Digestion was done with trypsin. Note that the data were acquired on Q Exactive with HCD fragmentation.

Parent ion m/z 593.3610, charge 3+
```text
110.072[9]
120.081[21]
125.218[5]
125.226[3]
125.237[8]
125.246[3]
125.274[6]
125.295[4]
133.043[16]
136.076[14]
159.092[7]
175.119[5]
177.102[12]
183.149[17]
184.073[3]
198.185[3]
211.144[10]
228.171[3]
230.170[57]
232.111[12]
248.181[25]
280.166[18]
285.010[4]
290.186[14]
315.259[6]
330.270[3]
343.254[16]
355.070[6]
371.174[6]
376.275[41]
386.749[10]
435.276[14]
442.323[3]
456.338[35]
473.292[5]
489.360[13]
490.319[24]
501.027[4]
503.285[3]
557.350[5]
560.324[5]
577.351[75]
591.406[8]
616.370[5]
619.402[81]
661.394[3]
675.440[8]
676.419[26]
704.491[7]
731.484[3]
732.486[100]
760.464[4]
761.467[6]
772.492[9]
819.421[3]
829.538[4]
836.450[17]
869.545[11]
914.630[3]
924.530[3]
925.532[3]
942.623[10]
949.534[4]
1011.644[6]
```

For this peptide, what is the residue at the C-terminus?
Lysine, written K.

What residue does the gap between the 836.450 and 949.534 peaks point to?
That is a gap of 113.084, so it matches leucine or isoleucine (L/I) (residue mass 113.084).

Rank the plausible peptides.
1. (tmt)-LLYLPLC(cam)VSNK(tmt) [almost certain]

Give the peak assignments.
b4 732.486; b3 619.402; y3 577.351; whole tag 230.170; y1 376.275; b2 456.338; y4 676.419; y2 490.319; y5 836.450; internal-LP-CO 183.149; b1 343.254; immonium C(cam) 133.043; immonium Y 136.076; internal-LP 211.144; b6 942.623; a3 591.406; a4 704.491; internal-PLC(cam) 371.174; a1 315.259; y2-NH3 473.292; y3-NH3 560.324; b5 829.538; y6 949.534; a6 914.630; y5-NH3 819.421